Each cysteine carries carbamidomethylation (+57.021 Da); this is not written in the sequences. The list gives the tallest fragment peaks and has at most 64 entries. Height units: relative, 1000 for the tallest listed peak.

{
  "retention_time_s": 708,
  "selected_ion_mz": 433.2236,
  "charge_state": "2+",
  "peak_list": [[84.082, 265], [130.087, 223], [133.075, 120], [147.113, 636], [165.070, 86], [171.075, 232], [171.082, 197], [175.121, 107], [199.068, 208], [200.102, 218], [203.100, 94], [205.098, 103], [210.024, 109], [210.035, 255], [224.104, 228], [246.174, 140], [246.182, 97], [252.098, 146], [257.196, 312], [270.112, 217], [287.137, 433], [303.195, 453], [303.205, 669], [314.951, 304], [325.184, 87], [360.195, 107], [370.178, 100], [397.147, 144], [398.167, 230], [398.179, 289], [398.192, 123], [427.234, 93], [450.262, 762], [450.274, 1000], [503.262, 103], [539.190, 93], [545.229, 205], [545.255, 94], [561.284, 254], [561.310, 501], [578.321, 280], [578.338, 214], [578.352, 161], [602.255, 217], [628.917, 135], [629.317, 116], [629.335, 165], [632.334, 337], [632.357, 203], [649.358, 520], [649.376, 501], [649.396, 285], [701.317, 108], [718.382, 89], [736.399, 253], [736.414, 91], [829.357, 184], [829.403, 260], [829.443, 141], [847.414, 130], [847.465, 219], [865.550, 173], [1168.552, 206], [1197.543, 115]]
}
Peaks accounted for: imm(K-NH3) = 84.082; y1-NH3 = 130.087; y1 = 147.113; b2-H2O = 199.068; y2 = 246.182; b3-H2O = 270.112; internal SAQ = 287.137; y3 = 303.205; y6++ = 325.184; y7-NH3++ = 360.195; b4-H2O = 398.167; y4 = 450.274; b5-H2O = 545.229; y5-NH3 = 561.310; y5 = 578.338; b6-H2O = 602.255; y6-NH3 = 632.334; y6 = 649.358; b7-H2O = 701.317; y7-H2O = 718.382; y7 = 736.399
Top hit: ESAQFGVK
Conf.: near certain, 99%
PTMs: none
Formula: C38H60N10O13
Calculated monoisotopic mass: 864.4341 Da
Mass error: -1.7 ppm
Share of listed intensity explained: 44%
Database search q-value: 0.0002
Observed mass: 864.433 Da

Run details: Sample from Streptomyces globisporus. Recorded for this sample: material: mycelium; setting: rhizosphere isolate of wild medicinal plants; medium: ISP-4 broth; time: 3 days growth; extract: intracellular proteins, tryptic digest. Peptides were generated by digestion with trypsin. Measurements were performed with TripleTOF 5600 as the instrument.